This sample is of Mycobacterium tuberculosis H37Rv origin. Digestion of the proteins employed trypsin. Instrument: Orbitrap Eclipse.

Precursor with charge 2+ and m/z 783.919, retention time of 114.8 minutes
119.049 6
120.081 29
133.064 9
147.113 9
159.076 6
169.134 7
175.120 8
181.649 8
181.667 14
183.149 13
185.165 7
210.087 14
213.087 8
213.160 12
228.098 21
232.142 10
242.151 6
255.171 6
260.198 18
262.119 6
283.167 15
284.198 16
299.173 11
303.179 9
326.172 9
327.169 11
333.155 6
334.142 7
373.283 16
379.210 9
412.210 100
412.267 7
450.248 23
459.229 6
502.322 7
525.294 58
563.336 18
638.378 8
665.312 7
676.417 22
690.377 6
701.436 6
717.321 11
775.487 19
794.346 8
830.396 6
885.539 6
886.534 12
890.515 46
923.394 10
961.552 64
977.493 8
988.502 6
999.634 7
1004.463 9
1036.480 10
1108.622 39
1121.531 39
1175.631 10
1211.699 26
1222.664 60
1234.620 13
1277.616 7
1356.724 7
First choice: ASSVNFADVLIAFGR, almost certain
PTMs: none; Elemental formula: C71H111N19O21; Matched intensity: 38%; Bond coverage: 12 of 14; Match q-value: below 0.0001; Organism: Mycobacterium tuberculosis; Residues the ladder does not order: A1-S2, S3-V4
Matched peaks:
F immonium 120.081
b2 159.076
y1 175.120
b3-H2O 228.098
y2 232.142
b4-H2O 327.169
int NFA 333.155
y3 379.210
y4 450.248
y5 563.336
y6 676.417
y7 775.487
y8 890.515
y9 961.552
y10 1108.622
y11 1222.664
Likely co-fragmented peptide: DAFLGSFLYEYSR (2+, m/z 784.38): b3 334.142, y5 717.321, y9 1121.531, y10 1234.620